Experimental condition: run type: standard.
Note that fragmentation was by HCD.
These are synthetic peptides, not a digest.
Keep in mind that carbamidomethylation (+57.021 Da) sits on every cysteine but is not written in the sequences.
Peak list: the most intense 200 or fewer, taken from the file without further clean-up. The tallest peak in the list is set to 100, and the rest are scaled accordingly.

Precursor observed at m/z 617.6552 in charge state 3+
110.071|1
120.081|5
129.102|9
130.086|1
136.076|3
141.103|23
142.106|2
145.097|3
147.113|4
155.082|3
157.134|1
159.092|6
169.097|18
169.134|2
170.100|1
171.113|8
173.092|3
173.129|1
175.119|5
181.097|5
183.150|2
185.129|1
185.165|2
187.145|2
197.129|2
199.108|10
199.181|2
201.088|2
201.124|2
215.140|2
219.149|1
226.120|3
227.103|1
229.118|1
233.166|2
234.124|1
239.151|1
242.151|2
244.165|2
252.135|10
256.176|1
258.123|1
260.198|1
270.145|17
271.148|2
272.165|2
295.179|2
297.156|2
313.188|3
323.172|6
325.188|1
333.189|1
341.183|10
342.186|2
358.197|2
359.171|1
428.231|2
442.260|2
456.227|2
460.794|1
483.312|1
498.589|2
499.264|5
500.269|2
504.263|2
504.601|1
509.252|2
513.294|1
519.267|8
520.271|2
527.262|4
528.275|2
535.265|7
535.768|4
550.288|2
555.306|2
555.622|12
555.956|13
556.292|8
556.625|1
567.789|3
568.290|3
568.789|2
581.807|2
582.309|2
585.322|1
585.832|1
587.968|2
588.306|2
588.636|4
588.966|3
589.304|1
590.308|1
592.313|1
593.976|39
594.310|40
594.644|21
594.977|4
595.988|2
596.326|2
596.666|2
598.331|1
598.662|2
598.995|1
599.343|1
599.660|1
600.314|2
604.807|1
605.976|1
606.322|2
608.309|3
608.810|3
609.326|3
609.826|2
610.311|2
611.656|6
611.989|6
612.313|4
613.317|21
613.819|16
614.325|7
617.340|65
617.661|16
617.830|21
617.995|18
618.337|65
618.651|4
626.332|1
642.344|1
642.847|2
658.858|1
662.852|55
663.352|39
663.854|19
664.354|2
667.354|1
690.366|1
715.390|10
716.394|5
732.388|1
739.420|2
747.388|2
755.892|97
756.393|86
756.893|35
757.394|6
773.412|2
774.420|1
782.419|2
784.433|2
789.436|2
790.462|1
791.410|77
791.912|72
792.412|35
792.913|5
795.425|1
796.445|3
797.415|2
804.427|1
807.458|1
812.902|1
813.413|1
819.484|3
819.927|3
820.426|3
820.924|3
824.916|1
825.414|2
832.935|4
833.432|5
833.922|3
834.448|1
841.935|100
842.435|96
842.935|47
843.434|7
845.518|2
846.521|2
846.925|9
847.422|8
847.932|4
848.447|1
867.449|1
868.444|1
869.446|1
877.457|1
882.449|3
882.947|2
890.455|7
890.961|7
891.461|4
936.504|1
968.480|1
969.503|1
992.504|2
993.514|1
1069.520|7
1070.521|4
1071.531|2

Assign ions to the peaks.
y1 +R (175.119); y3 +AS (333.189); y4 +W (519.267); y6 +PV (715.390); y6(2+) (358.197); y9 +PPC (1069.520); y9(2+) (535.265); y10(2+) +R (613.317); y11(2+) +V (662.852); y12(2+) +W (755.892); y13(2+) +A (791.410); y14(2+) +T (841.935); y15(2+) +P (890.455); y15(3+) (593.976); b2 +AP (169.097); b3 +T (270.145); b4 +A (341.183); b5 +W (527.262); b6 +V (626.332); y10-NH3(2+) (604.807); y14-H2O(2+) (832.935); b3-H2O (252.135); b4-H2O (323.172); b5-H2O (509.252); a2 (141.103); a3 (242.151); a4 (313.188); a5 (499.264); prec-H2O(3+) (611.656); int. TA-CO (145.097); int. TA-H2O (155.082); int. PV-CO (169.134); int. PT-CO (171.113); int. TA (173.092); int. PT-H2O (181.097); int. PV (197.129); int. PT (199.108); int. VR (256.176); int. AW (258.123); int. TAW (359.171); int. WVR (442.260); int. PTAW (456.227); int. AWVR (513.294); Imm-W (159.092); a2 13C (142.106); b2 13C (170.100); b3 13C (271.148); b4 13C (342.186); a5 13C (500.269); y4 13C (520.271); y9(2+) 13C (535.768); y15(3+) 13C (594.310); y15(3+) 13C2 (594.644); y15(3+) 13C3 (594.977); prec-H2O(3+) 13C (611.989); y10(2+) 13C (613.819); y10(2+) 13C2 (614.325); y11(2+) 13C (663.352); y11(2+) 13C2 (663.854); y11(2+) 13C3 (664.354); y6 13C (716.394); y12(2+) 13C (756.393); y12(2+) 13C2 (756.893); y12(2+) 13C3 (757.394); y13(2+) 13C (791.912); y13(2+) 13C2 (792.412); y13(2+) 13C3 (792.913); y14-H2O(2+) 13C (833.432); y14(2+) 13C (842.435); y14(2+) 13C2 (842.935); y14(2+) 13C3 (843.434); y15(2+) 13C (890.961); y15(2+) 13C2 (891.461); y9 13C (1070.521); y9 13C2 (1071.531)

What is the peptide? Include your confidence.
APTAWVRPPCPVWASR 0.99